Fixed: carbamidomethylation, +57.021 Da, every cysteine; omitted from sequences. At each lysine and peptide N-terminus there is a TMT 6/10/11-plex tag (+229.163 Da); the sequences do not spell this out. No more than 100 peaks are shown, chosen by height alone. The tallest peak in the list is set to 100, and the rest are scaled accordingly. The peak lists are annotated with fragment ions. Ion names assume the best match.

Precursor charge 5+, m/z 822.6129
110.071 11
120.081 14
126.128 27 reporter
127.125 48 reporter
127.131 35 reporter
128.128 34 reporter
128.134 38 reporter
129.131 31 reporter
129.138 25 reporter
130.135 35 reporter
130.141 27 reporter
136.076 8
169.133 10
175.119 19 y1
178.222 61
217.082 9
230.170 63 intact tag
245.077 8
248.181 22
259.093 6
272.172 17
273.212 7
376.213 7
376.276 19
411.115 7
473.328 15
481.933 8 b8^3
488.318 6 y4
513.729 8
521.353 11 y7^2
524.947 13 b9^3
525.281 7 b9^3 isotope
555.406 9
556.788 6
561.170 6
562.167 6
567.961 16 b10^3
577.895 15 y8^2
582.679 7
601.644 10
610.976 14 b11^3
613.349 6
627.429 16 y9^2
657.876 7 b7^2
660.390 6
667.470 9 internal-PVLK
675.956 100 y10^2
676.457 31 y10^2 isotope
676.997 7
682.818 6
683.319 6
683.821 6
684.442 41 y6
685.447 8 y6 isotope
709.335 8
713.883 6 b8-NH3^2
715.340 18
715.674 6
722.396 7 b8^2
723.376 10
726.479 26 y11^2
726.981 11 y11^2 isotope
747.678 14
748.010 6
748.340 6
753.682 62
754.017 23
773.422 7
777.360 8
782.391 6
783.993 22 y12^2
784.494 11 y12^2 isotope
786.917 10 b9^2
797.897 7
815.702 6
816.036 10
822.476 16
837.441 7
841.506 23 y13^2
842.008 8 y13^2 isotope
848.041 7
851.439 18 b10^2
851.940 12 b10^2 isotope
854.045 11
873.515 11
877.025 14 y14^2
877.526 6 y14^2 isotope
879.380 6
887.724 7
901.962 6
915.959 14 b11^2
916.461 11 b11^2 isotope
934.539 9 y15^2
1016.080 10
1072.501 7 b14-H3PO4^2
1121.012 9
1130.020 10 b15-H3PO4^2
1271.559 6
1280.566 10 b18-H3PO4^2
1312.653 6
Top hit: RPSKEEEEEEEES[+79.9663]DDADDTPVLKPVSLLR - firm, 99%
Formula: C163[13C]12H286N40[15N]3O67P | Precursor mass error: -1.6 ppm | Intensity explained: 60% | Bond coverage: 17 of 28 | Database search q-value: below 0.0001 | Protein match: Histone acetyltransferase KAT6A (Kat6a, Q8BZ21) | Protein positions: 1103-1131 | Protein's organism: Mus musculus | Order not shown by the fragments: R1-E7, E12-D14, P24-V25, S26-L28

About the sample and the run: The sample under study is from Mus musculus. Experimental condition: strain: mouse embryonic fibroblasts; material: cells; medium: 25 mM glucose medium; extract: Fe-NTA phosphopeptide enrichment; mixed genotypes: IRE1 knockout and IRE1 knockout with IRE1-HA re-expression. Protein cleavage by trypsin. These are HCD spectra acquired on Orbitrap Fusion Lumos.